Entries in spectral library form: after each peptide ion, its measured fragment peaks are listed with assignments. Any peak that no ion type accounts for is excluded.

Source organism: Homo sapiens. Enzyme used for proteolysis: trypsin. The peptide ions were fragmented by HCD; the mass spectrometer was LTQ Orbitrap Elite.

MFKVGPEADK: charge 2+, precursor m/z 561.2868
pico 120.081 intens. 9 immonium F;
pico 127.086 intens. 2 GP-CO internal;
pico 129.102 intens. 100 y1-H2O;
pico 130.086 intens. 7 y1-NH3;
pico 147.112 intens. 11 y1;
pico 155.081 intens. 3 GP internal;
pico 201.087 intens. 1 EA internal;
pico 227.102 intens. 3 PE internal;
pico 244.129 intens. 2 y2-H2O;
pico 251.121 intens. 59 a2;
pico 262.139 intens. 11 y2;
pico 276.170 intens. 15 FK internal;
pico 279.116 intens. 9 b2;
pico 284.123 intens. 4 GPE internal;
pico 298.139 intens. 3 PEA internal;
pico 333.176 intens. 13 y3;
pico 375.237 intens. 3 FKV internal;
pico 383.191 intens. 2 VGPE internal;
pico 407.211 intens. 6 b3;
pico 413.164 intens. 4 PEAD internal;
pico 413.717 intens. 6 y8-NH3^2;
pico 422.232 intens. 21 y8^2;
pico 444.210 intens. 1 y4-H2O;
pico 462.217 intens. 2 y4;
pico 478.283 intens. 2 a4;
pico 488.271 intens. 5 b4-H2O;
pico 495.766 intens. 7 y9^2;
pico 506.279 intens. 19 b4;
pico 541.260 intens. 2 y5-H2O;
pico 559.271 intens. 20 y5;
pico 563.300 intens. 4 b5;
pico 598.279 intens. 4 y6-H2O;
pico 616.293 intens. 79 y6;
pico 697.348 intens. 9 y7-H2O;
pico 715.361 intens. 79 y7;
pico 789.400 intens. 1 b7;
pico 825.443 intens. 2 y8-H2O;
pico 826.437 intens. 2 y8-NH3;
pico 843.456 intens. 45 y8;
pico 860.426 intens. 1 b8;
pico 975.458 intens. 2 b9;
pico 990.522 intens. 15 y9
Match probability: 99%

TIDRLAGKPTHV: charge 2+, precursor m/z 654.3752
pico 187.144 intens. 17 a2;
pico 215.139 intens. 4 b2;
pico 237.134 intens. 6 y2-H2O;
pico 255.145 intens. 71 y2;
pico 318.155 intens. 2 PTH-H2O internal;
pico 336.167 intens. 7 PTH internal;
pico 356.189 intens. 9 y3;
pico 435.232 intens. 4 y4-H2O;
pico 453.245 intens. 35 y4;
pico 476.780 intens. 4 b9^2;
pico 486.265 intens. 8 b4;
pico 489.796 intens. 12 y9^2;
pico 586.829 intens. 33 b11-H2O^2;
pico 595.834 intens. 100 b11^2;
pico 599.361 intens. 5 b5;
pico 638.355 intens. 9 y6;
pico 645.372 intens. 27 p-H2O^2;
pico 670.382 intens. 10 b6;
pico 709.396 intens. 6 y7;
pico 727.407 intens. 9 b7;
pico 822.470 intens. 4 y8;
pico 838.479 intens. 3 b8-NH3;
pico 855.504 intens. 73 b8;
pico 952.562 intens. 5 b9;
pico 1025.607 intens. 13 a10;
pico 1035.591 intens. 25 b10-H2O;
pico 1053.600 intens. 12 b10
Match probability: 99%